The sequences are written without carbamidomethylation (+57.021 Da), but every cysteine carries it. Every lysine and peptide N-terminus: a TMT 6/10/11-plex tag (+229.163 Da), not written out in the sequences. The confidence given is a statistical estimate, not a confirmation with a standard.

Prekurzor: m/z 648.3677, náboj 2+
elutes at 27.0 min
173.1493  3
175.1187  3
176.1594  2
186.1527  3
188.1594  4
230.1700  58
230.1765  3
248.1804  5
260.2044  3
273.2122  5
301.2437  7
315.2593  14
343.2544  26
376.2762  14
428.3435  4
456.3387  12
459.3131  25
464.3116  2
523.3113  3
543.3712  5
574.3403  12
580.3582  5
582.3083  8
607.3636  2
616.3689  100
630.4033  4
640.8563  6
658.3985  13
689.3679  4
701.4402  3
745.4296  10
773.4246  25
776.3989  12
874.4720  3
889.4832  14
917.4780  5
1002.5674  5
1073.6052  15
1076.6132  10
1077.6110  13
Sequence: LLSDDM(ox)K
Confidence: confident, 99%
Modifications: oxidation on M6; Chemical formula: C50[13C]8H100N10[15N]2O18S; Intensity explained: 75%; Bonds covered: 6 of 6; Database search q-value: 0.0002; From protein: Long-chain-fatty-acid--CoA ligase 6 (Acsl6, P33124); Species: Rattus norvegicus
Annotated peaks:
ion	m/z
p-CH4SO^2+	616.3689
whole tag	230.1700
b1	343.2544
y2-CH4SO	459.3131
b5	773.4246
y6-CH4SO	889.4832
y1	376.2762
a1	315.2593
b4	658.3985
y3-CH4SO	574.3403
y5-CH4SO	776.3989
b2	456.3387
a5	745.4296
b3	543.3712
a4	630.4033
a2	428.3435
y4-CH4SO	689.3679
y2	523.3113

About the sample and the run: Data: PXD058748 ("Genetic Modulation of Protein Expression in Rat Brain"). Biological source: Rattus norvegicus. Sample conditions: material: whole brain. Cleaved with trypsin. Spectra from Orbitrap Fusion, fragmentation method HCD.